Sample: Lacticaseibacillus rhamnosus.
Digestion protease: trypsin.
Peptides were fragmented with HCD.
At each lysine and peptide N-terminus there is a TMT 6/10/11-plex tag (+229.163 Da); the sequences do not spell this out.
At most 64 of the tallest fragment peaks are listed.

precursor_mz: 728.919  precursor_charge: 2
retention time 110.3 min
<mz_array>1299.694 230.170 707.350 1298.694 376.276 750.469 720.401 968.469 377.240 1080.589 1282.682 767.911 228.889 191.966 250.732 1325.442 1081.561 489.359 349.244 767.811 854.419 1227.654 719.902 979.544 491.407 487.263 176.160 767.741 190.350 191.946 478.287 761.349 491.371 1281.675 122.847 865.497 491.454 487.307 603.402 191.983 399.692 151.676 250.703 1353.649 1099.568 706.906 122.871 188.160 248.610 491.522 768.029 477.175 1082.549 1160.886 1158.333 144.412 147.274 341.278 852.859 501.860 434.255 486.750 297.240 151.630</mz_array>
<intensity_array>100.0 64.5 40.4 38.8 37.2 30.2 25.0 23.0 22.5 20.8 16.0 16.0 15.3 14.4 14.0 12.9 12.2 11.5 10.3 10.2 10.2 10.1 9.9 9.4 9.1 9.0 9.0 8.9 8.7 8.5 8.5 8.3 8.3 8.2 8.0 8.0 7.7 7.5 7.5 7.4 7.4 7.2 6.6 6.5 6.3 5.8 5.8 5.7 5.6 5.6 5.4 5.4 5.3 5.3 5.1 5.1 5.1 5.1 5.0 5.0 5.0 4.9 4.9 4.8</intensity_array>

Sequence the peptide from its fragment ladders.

The uncharged mass of the precursor at m/z 728.919 (2+) is 1455.823 Da.

The y series goes from the C-terminus, and its starting value is water plus a proton (19.018):
y1 376.276: +357.258 = K(+229.16)
y2 489.359: +113.083 = L/I
y3 603.402: +114.043 = N
y4 750.469: +147.067 = F
y5 865.497: +115.028 = D
y6 979.544: +114.047 = N
y7 1080.589: +101.045 = T
From the last y ion to the intact peptide (MH+): 376.24 = F with the terminal +229.16

b-ion series, N-terminus onward, starting at 1.007 (a proton):
b1 377.240: +376.233 = F with the terminal +229.16
b2 478.287: +101.047 = T
b4 707.350: +229.063 = possibly D + N
b5 854.419: +147.069 = F
b6 968.469: +114.050 = N
b7 1081.561: +113.092 = L/I
How far from the last b ion to MH+ minus water? 357.26 = K(+229.16)

This spectrum was matched to FTNDFNIK, which has a computed mass of 1455.813 Da. Caveat: nothing in these steps tells L from I.

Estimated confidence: confident
Assignments:
230.170	tag ion
707.350	b4
376.276	y1
750.469	y4
720.401	parent-NH3(2+)
968.469	b6
377.240	b1
1080.589	y7
1081.561	b7
489.359	y2
349.244	a1
854.419	b5
719.902	parent-H2O(2+)
979.544	y6
478.287	b2
865.497	y5
603.402	y3